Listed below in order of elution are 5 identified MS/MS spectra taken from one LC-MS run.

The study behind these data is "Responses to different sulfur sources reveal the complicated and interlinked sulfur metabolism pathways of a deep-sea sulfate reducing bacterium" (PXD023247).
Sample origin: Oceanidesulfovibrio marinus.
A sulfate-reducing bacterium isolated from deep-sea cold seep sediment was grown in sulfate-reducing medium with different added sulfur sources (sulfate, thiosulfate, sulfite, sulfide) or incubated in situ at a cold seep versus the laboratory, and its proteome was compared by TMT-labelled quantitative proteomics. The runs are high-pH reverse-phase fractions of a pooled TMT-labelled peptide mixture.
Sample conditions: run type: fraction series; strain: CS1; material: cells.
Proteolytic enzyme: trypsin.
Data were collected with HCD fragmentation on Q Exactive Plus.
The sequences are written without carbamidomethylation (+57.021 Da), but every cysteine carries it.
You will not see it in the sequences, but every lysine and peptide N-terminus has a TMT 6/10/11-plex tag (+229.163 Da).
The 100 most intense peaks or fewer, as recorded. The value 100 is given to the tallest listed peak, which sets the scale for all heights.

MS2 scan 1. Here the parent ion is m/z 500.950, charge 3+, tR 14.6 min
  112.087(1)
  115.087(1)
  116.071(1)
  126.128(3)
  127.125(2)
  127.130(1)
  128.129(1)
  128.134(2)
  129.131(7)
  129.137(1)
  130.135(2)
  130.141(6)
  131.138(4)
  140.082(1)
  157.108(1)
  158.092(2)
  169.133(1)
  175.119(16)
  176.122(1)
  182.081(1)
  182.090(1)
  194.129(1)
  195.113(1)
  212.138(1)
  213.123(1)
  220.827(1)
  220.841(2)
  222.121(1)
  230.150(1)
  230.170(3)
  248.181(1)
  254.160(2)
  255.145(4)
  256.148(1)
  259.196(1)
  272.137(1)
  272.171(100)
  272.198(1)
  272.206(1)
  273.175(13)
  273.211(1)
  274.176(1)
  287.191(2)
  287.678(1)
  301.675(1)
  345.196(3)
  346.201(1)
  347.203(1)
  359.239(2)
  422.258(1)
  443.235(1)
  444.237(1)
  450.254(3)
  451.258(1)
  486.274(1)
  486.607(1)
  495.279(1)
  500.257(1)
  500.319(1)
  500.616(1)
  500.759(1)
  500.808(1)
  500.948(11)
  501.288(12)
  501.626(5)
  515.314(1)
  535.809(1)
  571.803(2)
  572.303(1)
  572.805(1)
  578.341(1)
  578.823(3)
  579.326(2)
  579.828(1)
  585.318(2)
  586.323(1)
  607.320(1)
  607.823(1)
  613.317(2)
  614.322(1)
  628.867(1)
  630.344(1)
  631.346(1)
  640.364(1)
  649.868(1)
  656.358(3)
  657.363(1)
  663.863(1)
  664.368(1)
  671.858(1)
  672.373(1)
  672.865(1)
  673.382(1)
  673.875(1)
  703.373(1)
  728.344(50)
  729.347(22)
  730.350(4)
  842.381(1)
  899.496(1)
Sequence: DTRPVTQDALR - 0.90
Molecular formula: C60[13C]4H110N19[15N]O21 | Bond coverage: 6 of 10 | Species: Oceanidesulfovibrio marinus | Order not shown by the fragments: T2-R3, P4-V5, T6-D8
Peak labels: imm R-NH3 at 112.087 | tag reporter at 126.128 | tag reporter at 127.125 | tag reporter at 127.130 | tag reporter at 128.129 | tag reporter at 128.134 | tag reporter at 129.131 | tag reporter at 129.137 | tag reporter at 130.135 | tag reporter at 130.141 | tag reporter at 131.138 | y1-H2O at 157.108 | y1-NH3 at 158.092 | y1 at 175.119 | y1 M+1 at 176.122 | tag ion at 230.170 | b3^2 at 301.675 | b1 at 345.196 | b1 M+1 at 346.201 | y3 at 359.239 | p^3 at 500.948 | p^3 M+1 at 501.288 | p^3 M+2 at 501.626 | b8^2 at 571.803 | b8^2 M+1 at 572.303 | b8^2 M+2 at 572.805 | y10^2 at 578.823 | y10^2 M+1 at 579.326 | y10^2 M+2 at 579.828 | b3-NH3 at 585.318 | b3-NH3 M+1 at 586.323 | b9^2 at 607.320 | b9^2 M+1 at 607.823 | b10^2 at 663.863 | b10^2 M+1 at 664.368 | y6 at 703.373

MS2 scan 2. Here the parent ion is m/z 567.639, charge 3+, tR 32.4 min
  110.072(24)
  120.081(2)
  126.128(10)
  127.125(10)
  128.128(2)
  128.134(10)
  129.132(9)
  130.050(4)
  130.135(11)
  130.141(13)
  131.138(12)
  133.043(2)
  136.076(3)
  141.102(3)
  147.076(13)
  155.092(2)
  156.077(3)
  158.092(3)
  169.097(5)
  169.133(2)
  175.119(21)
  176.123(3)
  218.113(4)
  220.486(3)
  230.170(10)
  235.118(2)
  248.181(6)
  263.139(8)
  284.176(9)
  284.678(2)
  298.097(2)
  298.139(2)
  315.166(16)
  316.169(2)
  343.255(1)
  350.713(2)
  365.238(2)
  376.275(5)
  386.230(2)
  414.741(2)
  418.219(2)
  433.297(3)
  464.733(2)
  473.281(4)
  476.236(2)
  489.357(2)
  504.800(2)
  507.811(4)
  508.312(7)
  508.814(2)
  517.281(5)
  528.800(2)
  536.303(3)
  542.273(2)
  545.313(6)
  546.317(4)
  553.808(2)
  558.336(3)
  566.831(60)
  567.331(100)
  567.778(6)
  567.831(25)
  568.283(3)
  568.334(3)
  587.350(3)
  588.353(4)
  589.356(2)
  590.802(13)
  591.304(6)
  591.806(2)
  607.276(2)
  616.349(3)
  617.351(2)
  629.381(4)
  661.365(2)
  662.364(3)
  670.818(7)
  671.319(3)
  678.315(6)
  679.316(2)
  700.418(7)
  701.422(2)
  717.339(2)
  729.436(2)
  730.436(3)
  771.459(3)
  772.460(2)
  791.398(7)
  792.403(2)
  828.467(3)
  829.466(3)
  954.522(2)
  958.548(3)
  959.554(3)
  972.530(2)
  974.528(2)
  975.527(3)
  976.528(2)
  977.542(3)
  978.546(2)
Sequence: LQSAAAGGSLDSVPAQ - 0.99
Molecular formula: C69[13C]4H122N19[15N]O26 | Bond coverage: 8 of 15 | Order not shown by the fragments: Q2-A4, G7-S9, L10-V13
Peak labels: tag reporter at 126.128 | tag reporter at 127.125 | tag reporter at 128.128 | tag reporter at 128.134 | tag reporter at 129.132 | tag reporter at 130.135 | tag reporter at 130.141 | tag reporter at 131.138 | y1 at 147.076 | y2 at 218.113 | tag ion at 230.170 | y3-NH3 at 298.139 | y3 at 315.166 | y3 M+1 at 316.169 | b1 at 343.255 | b4 at 629.381 | b5 at 700.418 | b5 M+1 at 701.422 | b6 at 771.459 | b6 M+1 at 772.460 | b9-H2O at 954.522 | b9 at 972.530
Probably mixed in: TVDALLDR [z=2] - y1 at 175.119 | b3 at 545.313 | y5 at 587.350 | b4 at 616.349 | b5 at 729.436

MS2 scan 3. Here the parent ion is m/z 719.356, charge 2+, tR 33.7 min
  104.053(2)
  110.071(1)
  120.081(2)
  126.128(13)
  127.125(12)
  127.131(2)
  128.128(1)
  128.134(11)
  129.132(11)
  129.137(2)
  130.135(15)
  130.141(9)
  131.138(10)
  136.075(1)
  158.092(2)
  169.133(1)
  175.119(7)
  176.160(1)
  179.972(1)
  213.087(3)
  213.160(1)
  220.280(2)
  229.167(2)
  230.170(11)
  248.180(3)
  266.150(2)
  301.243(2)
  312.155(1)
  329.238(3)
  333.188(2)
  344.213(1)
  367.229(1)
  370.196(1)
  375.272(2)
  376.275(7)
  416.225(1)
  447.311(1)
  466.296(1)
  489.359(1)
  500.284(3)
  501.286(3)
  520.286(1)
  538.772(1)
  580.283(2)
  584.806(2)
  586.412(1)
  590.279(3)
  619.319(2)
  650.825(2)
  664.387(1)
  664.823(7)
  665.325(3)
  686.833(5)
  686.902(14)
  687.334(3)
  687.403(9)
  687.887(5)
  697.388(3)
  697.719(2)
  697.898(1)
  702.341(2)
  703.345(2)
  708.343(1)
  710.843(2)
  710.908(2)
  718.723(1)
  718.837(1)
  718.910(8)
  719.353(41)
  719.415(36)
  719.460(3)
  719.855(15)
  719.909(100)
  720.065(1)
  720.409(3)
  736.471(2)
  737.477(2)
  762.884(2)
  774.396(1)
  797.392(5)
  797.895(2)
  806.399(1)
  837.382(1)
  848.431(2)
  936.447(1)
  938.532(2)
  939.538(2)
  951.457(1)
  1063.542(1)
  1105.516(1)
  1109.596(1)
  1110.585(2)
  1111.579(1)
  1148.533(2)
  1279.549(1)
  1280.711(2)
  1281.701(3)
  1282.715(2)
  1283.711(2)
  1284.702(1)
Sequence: NMDALMAEASR - 0.90
Molecular formula: C55[13C]4H101N16[15N]O20S2 | Bond coverage: 5 of 10 | Species: Oceanidesulfovibrio marinus | Order not shown by the fragments: M2-D3, A4-L5, M6-E8, A9-S10
Peak labels: imm M at 104.053 | tag reporter at 126.128 | tag reporter at 127.125 | tag reporter at 127.131 | tag reporter at 128.128 | tag reporter at 128.134 | tag reporter at 129.132 | tag reporter at 129.137 | tag reporter at 130.135 | tag reporter at 130.141 | tag reporter at 131.138 | y1-NH3 at 158.092 | y1 at 175.119 | tag ion at 230.170 | y3 at 333.188 | b1 at 344.213 | b3 at 590.279 | p-NH3^2 at 710.843 | p^2 at 719.353 | p^2 M+1 at 719.855 | b5 at 774.396 | y8 at 848.431 | b8 at 1105.516

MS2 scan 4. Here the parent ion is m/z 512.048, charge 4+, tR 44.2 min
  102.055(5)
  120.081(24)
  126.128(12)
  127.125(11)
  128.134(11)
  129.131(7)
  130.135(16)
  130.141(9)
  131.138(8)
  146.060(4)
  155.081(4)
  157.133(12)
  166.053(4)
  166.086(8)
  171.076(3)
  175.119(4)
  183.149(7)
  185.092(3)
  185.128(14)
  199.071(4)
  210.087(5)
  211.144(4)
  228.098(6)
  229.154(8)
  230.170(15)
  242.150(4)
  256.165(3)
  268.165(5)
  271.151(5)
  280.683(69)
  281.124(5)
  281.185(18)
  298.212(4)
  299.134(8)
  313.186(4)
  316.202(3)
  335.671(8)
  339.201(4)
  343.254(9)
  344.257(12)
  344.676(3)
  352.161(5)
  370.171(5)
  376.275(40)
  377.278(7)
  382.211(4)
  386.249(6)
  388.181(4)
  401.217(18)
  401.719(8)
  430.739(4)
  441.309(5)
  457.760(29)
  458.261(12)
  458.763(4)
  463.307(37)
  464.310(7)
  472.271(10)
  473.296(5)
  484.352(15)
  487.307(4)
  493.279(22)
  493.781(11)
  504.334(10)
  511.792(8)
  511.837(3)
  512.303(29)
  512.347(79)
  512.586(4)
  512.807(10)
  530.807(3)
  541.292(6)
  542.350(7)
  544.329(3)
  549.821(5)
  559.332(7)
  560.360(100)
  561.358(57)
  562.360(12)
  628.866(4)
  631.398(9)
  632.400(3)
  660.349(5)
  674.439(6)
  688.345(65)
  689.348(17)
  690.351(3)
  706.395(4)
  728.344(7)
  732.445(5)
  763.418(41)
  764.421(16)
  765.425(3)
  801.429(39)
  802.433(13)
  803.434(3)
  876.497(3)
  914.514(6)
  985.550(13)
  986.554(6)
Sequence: GNASEILAIAGSTAPSK - 0.99
Molecular formula: C83[13C]8H155N21[15N]2O29 | Bond coverage: 11 of 16 | Species: Oceanidesulfovibrio marinus | Order not shown by the fragments: G1-A3, S4-E5, I9-A10, G11-S12
Peak labels: imm E at 102.055 | tag reporter at 126.128 | tag reporter at 127.125 | tag reporter at 128.134 | tag reporter at 129.131 | tag reporter at 130.135 | tag reporter at 130.141 | tag reporter at 131.138 | internal LA-CO at 157.133 | internal PS at 185.092 | internal LA at 185.128 | tag ion at 230.170 | internal IAG at 242.150 | internal AIA at 256.165 | y3^2 at 280.683 | y3^2 M+1 at 281.185 | internal ILA at 298.212 | internal AIAG at 313.186 | y4^2 at 316.202 | y1 at 376.275 | y1 M+1 at 377.278 | y2 at 463.307 | y2 M+1 at 464.310 | b3 at 472.271 | b4-H2O at 541.292 | y3-H2O at 542.350 | y3 at 560.360 | y3 M+1 at 561.358 | y3 M+2 at 562.360 | y4 at 631.398 | y4 M+1 at 632.400 | a5 at 660.349 | b5 at 688.345 | b5 M+1 at 689.348 | b5 M+2 at 690.351 | y5 at 732.445 | b6 at 801.429 | b6 M+1 at 802.433 | b6 M+2 at 803.434 | y7 at 876.497 | b7 at 914.514 | b8 at 985.550 | b8 M+1 at 986.554

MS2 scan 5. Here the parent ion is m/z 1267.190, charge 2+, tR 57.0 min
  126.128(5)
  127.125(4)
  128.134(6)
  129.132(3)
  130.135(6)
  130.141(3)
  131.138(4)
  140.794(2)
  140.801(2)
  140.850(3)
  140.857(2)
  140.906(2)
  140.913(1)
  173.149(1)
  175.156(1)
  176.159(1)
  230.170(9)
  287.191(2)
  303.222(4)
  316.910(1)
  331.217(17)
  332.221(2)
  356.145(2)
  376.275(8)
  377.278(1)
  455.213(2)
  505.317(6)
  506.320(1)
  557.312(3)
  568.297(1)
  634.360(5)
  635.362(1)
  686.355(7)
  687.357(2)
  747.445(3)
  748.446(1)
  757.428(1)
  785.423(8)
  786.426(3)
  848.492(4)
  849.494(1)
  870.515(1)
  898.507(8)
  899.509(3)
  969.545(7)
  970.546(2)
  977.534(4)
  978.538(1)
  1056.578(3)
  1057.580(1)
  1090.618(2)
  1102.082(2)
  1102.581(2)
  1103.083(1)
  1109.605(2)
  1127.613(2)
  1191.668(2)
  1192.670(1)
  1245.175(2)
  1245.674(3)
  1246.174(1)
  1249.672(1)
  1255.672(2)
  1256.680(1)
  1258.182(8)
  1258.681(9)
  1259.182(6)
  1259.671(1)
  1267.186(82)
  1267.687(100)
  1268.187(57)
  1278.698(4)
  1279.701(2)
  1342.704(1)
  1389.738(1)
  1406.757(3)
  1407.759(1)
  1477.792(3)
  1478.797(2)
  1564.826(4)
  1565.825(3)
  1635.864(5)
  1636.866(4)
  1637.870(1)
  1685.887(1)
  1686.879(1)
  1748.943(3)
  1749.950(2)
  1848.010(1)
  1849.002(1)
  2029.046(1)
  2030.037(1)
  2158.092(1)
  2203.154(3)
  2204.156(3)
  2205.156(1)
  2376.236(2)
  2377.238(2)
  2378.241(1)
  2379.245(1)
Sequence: TPEEVIASAQSTIETLEEK - 0.99
Molecular formula: C104[13C]8H187N23[15N]2O40 | Bond coverage: 17 of 18 | Order not shown by the fragments: P2-E3
Peak labels: tag reporter at 126.128 | tag reporter at 127.125 | tag reporter at 128.134 | tag reporter at 129.132 | tag reporter at 130.135 | tag reporter at 130.141 | tag reporter at 131.138 | tag ion at 230.170 | a1 at 303.222 | b1 at 331.217 | b1 M+1 at 332.221 | internal PEE at 356.145 | y1 at 376.275 | y1 M+1 at 377.278 | internal PEEV at 455.213 | y2 at 505.317 | y2 M+1 at 506.320 | b3 at 557.312 | internal PEEVI at 568.297 | y3 at 634.360 | y3 M+1 at 635.362 | b4 at 686.355 | b4 M+1 at 687.357 | y4 at 747.445 | y4 M+1 at 748.446 | a5 at 757.428 | b5 at 785.423 | b5 M+1 at 786.426 | y5 at 848.492 | y5 M+1 at 849.494 | a6 at 870.515 | b6 at 898.507 | b6 M+1 at 899.509 | b7 at 969.545 | b7 M+1 at 970.546 | y6 at 977.534 | y6 M+1 at 978.538 | b8 at 1056.578 | b8 M+1 at 1057.580 | y7 at 1090.618 | y18^2 at 1102.082 | y18^2 M+1 at 1102.581 | y18^2 M+2 at 1103.083 | b9-H2O at 1109.605 | b9 at 1127.613 | y8 at 1191.668 | y8 M+1 at 1192.670 | b10 at 1255.672 | b10 M+1 at 1256.680 | p-H2O^2 at 1258.182 | p-H2O^2 M+1 at 1258.681 | p-H2O^2 M+2 at 1259.182 | p^2 at 1267.186 | p^2 M+1 at 1267.687 | p^2 M+2 at 1268.187 | y9 at 1278.698 | y9 M+1 at 1279.701 | b11 at 1342.704 | y10-NH3 at 1389.738 | y10 at 1406.757 | y10 M+1 at 1407.759 | y11 at 1477.792 | y11 M+1 at 1478.797 | y12 at 1564.826 | y12 M+1 at 1565.825 | y13 at 1635.864 | y13 M+1 at 1636.866 | y13 M+2 at 1637.870 | b14 at 1685.887 | b14 M+1 at 1686.879 | y14 at 1748.943 | y14 M+1 at 1749.950 | y15 at 1848.010 | y15 M+1 at 1849.002 | b17 at 2029.046 | b17 M+1 at 2030.037 | b18 at 2158.092 | y18 at 2203.154 | y18 M+1 at 2204.156 | y18 M+2 at 2205.156